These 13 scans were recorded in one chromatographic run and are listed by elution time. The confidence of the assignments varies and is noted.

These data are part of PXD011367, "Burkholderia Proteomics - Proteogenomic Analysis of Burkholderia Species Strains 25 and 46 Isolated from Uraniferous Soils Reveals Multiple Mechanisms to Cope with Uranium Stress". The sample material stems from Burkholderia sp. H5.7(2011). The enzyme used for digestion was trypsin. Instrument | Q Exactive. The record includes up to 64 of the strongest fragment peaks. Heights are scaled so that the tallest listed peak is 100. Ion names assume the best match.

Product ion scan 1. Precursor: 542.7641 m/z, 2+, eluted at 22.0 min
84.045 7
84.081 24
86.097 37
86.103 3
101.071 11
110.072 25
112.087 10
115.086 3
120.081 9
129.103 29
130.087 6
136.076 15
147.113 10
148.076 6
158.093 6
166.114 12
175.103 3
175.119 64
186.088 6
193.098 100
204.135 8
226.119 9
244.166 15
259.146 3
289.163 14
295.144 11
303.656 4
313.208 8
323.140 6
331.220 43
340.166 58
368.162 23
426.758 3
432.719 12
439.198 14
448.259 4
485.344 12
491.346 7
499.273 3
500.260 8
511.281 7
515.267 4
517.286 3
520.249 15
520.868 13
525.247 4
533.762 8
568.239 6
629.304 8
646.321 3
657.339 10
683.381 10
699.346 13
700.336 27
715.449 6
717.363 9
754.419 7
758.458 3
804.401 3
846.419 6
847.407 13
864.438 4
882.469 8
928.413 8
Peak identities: 175.119: y1, 331.220: y2, 517.286: y4, 259.146: y4²⁺, 646.321: y5, 717.363: y6, 864.438: y7, 432.719: y7²⁺, 368.162: b2, 439.198: b3, 568.239: b4, 158.093: y1-NH3, 313.208: y2-H2O, 499.273: y4-H2O, 500.260: y4-NH3, 629.304: y5-NH3, 699.346: y6-H2O, 700.336: y6-NH3, 846.419: y7-H2O, 847.407: y7-NH3, 193.098: a1, 340.166: a2, 533.762: p-H2O²⁺, 84.045: immonium E-H2O, 112.087: immonium R-NH3, 120.081: immonium F, 136.076: immonium Y
Proposed peptides:
1) [Carbamidomethyl]-YFAEADRR | high, 90%
Formula: C47H69N15O15
Precursor error: +3.6 ppm
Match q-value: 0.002
Neutral mass: 1083.514 Da

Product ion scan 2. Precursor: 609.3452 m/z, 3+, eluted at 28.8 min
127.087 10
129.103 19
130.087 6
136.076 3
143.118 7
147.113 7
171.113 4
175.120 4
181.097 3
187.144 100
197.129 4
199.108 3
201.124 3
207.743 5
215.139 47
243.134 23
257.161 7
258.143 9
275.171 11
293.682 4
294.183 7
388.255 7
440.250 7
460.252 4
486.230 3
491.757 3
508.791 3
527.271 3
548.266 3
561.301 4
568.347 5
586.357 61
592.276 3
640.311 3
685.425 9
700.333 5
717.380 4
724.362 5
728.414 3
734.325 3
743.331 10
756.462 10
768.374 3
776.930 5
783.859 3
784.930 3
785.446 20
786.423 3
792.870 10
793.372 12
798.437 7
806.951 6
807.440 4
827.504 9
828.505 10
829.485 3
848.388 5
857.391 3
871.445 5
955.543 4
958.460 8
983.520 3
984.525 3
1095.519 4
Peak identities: 147.113: y1, 275.171: y2, 388.255: y3, 586.357: y5, 293.682: y5²⁺, 685.425: y6, 756.462: y7, 827.504: y8, 215.139: b2, 129.103: y1-H2O, 130.087: y1-NH3, 257.161: y2-H2O, 258.143: y2-NH3, 568.347: y5-H2O, 197.129: b2-H2O, 491.757: b8-NH3²⁺, 527.271: b9-NH3²⁺, 187.144: a2, 143.118: AV-CO internal, 171.113: AV internal, 181.097: PT-H2O internal, 199.108: PT internal, 440.250: PTLQ internal
Proposed peptides:
1) TLNDK[Carbamyl]QKQAAVPTLQK | low, 45%
2) TLNDKQK[Carbamyl]QAAVPTLQK | low, 40%
Neutral mass: 1825.014 Da

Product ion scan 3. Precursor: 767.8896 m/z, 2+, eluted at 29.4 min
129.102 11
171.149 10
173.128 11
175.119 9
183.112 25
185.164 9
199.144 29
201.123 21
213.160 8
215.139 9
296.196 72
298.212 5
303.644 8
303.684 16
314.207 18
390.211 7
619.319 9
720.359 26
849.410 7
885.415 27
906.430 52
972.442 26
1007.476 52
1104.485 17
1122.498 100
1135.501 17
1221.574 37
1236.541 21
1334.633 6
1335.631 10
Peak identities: 175.119: y1, 885.415: y8, 972.442: y9, 1135.501: y10, 1236.541: y11, 1335.631: y12, 199.144: b2, 298.212: b3, 171.149: a2
Proposed peptides:
1) VVVTYSPNNNGVDR via the M+1 peak | high, 90%
Formula: C65H104N20O23
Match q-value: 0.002
Neutral mass: 1533.765 Da (M+1 peak)

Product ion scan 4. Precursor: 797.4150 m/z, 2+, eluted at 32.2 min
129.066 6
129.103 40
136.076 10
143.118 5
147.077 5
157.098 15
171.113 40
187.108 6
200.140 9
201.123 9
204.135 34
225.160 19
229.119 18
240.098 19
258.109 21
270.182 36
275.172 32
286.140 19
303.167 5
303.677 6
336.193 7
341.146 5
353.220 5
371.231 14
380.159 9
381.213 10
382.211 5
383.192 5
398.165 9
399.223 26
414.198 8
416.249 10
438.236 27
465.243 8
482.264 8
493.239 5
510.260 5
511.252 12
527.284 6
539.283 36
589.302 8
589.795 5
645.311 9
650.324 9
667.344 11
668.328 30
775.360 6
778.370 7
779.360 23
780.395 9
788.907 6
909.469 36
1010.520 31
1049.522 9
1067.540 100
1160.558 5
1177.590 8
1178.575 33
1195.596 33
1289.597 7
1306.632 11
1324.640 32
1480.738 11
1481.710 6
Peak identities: nothing assigned
Proposed peptides: unknown
Neutral mass: 1592.815 Da

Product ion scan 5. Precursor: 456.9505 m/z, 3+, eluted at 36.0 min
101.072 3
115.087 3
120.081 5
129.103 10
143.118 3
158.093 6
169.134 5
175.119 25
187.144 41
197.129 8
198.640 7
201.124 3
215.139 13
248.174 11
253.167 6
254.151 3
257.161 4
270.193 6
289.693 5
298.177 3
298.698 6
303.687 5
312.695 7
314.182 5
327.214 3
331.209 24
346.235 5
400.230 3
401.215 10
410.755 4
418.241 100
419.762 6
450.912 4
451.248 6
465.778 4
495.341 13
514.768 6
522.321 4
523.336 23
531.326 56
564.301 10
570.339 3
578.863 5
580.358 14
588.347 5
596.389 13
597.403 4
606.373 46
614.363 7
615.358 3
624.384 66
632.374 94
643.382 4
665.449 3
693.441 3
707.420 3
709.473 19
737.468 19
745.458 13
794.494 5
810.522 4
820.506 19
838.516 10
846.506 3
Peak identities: nothing assigned
Proposed peptides: unknown
Neutral mass: 1367.830 Da

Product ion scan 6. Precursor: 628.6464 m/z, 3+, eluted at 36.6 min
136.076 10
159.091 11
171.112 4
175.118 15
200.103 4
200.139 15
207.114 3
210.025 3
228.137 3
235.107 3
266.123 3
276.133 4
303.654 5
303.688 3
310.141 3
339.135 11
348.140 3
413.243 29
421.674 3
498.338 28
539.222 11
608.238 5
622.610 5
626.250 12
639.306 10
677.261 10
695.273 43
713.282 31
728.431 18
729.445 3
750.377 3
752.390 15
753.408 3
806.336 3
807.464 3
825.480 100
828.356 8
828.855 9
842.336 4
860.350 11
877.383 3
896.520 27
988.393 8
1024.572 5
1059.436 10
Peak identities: 175.118: y1, 728.431: y6, 825.480: y7, 413.243: y7²⁺, 896.520: y8, 1024.572: y9, 752.390: y14²⁺, 266.123: b2, 539.222: b5, 626.250: b6, 713.282: b7, 860.350: b8, 1059.436: b10, 807.464: y7-H2O, 608.238: b6-H2O, 695.273: b7-H2O, 348.140: b7-H2O²⁺, 842.336: b8-H2O, 421.674: b8-H2O²⁺, 200.103: QA internal, 207.114: SF-CO internal, 235.107: SF internal, 276.133: FQ internal
Proposed peptides:
1) HQDSASSFQAPTE[Methyl]PIVR | low, 40%
2) HQDSASSFQAPTEPIVR[Methyl] | very low, 15%
Neutral mass: 1882.917 Da

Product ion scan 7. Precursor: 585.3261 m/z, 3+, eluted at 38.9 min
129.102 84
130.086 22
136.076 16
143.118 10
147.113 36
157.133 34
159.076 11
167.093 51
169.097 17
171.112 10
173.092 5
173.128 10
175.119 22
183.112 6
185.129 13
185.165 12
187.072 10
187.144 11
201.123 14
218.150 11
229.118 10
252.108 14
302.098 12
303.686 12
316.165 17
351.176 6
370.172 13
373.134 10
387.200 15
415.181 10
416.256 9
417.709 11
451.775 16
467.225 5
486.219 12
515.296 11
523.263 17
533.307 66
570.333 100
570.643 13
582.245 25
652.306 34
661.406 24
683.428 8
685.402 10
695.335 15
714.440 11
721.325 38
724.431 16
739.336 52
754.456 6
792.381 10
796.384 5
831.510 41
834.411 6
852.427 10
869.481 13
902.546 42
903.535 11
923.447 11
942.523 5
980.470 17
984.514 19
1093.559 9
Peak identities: 147.113: y1, 218.150: y2, 183.112: y3²⁺, 533.307: y5, 661.406: y6, 831.510: y8, 416.256: y8²⁺, 902.546: y9, 451.775: y9²⁺, 252.108: b2, 351.176: b3, 523.263: b5, 652.306: b6, 739.336: b7, 370.172: b7²⁺, 852.427: b8, 923.447: b9, 980.470: b10, 1093.559: b11, 129.102: y1-H2O, 130.086: y1-NH3, 201.123: y2-NH3, 721.325: b7-H2O, 834.411: b8-H2O, 417.709: b8-H2O²⁺, 167.093: a1, 143.118: GL-CO internal, 157.133: LA-CO internal, 169.097: PA internal, 171.112: GL internal, 173.092: TA internal, 185.129: LA internal, 316.165: PAF internal, 387.200: PAFA internal
Proposed peptides:
1) H[Carbamidomethyl]GVTAESLAGLKPAFAK | moderate, 65%
2) [Carbamidomethyl]-HGVTAESLAGLKPAFAK | very low, 10%
Neutral mass: 1752.956 Da

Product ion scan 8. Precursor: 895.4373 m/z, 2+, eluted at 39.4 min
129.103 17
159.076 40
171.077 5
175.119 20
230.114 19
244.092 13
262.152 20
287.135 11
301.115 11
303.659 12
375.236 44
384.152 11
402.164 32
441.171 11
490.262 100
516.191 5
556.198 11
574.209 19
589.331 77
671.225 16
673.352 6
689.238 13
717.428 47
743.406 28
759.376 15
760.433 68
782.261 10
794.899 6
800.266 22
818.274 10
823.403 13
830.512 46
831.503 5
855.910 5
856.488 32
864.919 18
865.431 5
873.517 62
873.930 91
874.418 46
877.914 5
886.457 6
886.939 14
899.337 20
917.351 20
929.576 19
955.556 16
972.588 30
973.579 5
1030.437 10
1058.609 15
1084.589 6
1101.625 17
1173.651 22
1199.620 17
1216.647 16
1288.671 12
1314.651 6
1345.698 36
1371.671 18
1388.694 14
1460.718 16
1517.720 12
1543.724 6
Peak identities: 175.119: y1, 262.152: y2, 375.236: y3, 490.262: y4, 589.331: y5, 760.433: y6, 873.517: y7, 972.588: y8, 1101.625: y9, 1216.647: y10, 1388.694: y12, 159.076: b2, 230.114: b3, 287.135: b4, 402.164: b5, 574.209: b7, 689.238: b8, 818.274: b9, 917.351: b10, 1030.437: b11, 743.406: y6-NH3, 856.488: y7-NH3, 955.556: y8-NH3, 1084.589: y9-NH3, 1199.620: y10-NH3, 1314.651: y11-NH3, 1371.671: y12-NH3, 1543.724: y14-NH3, 384.152: b5-H2O, 441.171: b6-H2O, 556.198: b7-H2O, 671.225: b8-H2O, 800.266: b9-H2O, 899.337: b10-H2O, 244.092: AGD internal, 301.115: GAGD internal
Proposed peptides:
1) TGAGDGDDEVIK[Carbamyl]VDLSR | high, 90%
Formula: C72H120N22O31
Precursor error: +6.2 ppm
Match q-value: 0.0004
Neutral mass: 1788.860 Da

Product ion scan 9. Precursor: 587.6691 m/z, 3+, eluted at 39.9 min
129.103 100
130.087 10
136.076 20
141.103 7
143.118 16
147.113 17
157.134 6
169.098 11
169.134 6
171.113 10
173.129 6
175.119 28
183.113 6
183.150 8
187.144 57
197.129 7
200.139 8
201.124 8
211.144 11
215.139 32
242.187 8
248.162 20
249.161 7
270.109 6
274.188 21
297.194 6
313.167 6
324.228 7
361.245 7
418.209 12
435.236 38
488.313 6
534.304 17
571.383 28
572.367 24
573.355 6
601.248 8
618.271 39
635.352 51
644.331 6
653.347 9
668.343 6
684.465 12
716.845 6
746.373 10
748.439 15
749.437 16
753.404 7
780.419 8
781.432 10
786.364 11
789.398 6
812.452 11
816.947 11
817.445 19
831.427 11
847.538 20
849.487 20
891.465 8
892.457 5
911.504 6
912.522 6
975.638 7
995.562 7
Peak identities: 175.119: y1, 435.236: y3, 534.304: y4, 635.352: y5, 748.439: y6, 849.487: y7, 215.139: b2, 812.452: b8, 418.209: y3-NH3, 644.331: y12-NH3²⁺, 197.129: b2-H2O, 187.144: a2, 270.109: PGD internal, 136.076: immonium Y, 749.437: y6 M+1
Proposed peptides:
1) TLLKPGDSVTLTVPYR via the M+1 peak | very high, 99%
Formula: C80H134N20O24
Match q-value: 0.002
Neutral mass: 1759.985 Da (M+1 peak)

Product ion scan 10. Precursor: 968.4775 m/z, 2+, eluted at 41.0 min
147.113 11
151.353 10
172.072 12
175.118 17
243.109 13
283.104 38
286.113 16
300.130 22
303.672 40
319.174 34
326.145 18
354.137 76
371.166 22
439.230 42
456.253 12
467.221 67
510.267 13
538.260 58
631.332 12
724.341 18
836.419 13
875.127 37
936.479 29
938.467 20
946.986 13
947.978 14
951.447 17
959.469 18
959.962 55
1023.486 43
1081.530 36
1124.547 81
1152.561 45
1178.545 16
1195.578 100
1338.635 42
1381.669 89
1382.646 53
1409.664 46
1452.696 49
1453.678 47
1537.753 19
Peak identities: 175.118: y1, 319.174: y3, 936.479: y9, 1023.486: y10, 1124.547: y11, 1195.578: y12, 1381.669: y13, 1452.696: y14, 300.130: b3, 371.166: b4, 1178.545: y12-NH3, 283.104: b3-NH3, 354.137: b4-NH3, 467.221: b5-NH3, 538.260: b6-NH3, 724.341: b7-NH3, 959.469: p-H2O²⁺, 959.962: p-NH3²⁺, 172.072: GN internal, 243.109: GNA internal
Proposed peptides:
1) QGNALAWATSGGQGFK[Carbamyl]GSR | high, 85%
Formula: C82H126N28O27
Precursor error: +3.0 ppm
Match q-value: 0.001
Neutral mass: 1934.940 Da

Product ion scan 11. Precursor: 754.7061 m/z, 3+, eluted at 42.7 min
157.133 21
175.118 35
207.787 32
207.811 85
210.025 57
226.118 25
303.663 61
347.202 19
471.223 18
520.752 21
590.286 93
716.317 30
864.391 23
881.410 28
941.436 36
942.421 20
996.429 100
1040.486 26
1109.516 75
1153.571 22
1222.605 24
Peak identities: 175.118: y1, 347.202: y3, 590.286: y6, 881.410: y8, 996.429: y9, 1109.516: y10, 1222.605: y11, 716.317: b7, 941.436: b9, 471.223: b9²⁺, 1040.486: b10, 520.752: b10²⁺, 1153.571: b11, 864.391: y8-NH3, 226.118: PQ internal
Proposed peptides:
1) SKNN[Deamidated]GVDPQVLIDQYGADTAR | moderate, 75%
2) SKN[Deamidated]NGVDPQVLIDQYGADTAR | very low, 15%
Neutral mass: 2261.096 Da

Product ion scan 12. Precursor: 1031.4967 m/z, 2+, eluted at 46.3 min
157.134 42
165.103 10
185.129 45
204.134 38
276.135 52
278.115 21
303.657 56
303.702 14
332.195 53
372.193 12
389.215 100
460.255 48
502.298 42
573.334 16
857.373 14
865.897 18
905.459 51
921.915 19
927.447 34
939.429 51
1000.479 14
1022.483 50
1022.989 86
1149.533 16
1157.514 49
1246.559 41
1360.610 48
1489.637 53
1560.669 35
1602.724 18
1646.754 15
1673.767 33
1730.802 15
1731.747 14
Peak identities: 204.134: y2, 389.215: y4, 502.298: y5, 905.459: y10, 1246.559: y13, 1360.610: y14, 1602.724: y16, 865.897: y17²⁺, 939.429: y18²⁺, 185.129: b2, 332.195: b3, 460.255: b4, 573.334: b5, 1157.514: b10, 1489.637: b14, 1560.669: b15, 1673.767: b16, 1730.802: b17, 372.193: y4-NH3, 857.373: y17-NH3²⁺, 157.134: a2, 1022.483: p-H2O²⁺, 1022.989: p-NH3²⁺, 276.135: FQ internal
Proposed peptides:
1) AIFQLENGFDSTSGALGQGK plus a sodium ion in place of a proton (+21.982 Da), site not determined | high, 90%
Neutral mass: 2060.979 Da

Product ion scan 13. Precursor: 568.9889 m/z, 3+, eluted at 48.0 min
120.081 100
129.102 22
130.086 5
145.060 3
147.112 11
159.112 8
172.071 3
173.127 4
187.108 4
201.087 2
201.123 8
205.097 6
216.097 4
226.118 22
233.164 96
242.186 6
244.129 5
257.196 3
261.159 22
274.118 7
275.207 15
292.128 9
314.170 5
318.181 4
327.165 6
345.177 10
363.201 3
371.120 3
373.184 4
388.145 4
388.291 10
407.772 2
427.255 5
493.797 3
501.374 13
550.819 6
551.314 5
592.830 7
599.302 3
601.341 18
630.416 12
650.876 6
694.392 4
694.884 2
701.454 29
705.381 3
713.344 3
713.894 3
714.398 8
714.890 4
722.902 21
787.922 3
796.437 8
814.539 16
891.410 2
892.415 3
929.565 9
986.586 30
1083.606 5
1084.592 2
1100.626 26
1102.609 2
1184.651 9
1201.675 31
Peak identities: nothing assigned
Proposed peptides: unassigned
Neutral mass: 1703.945 Da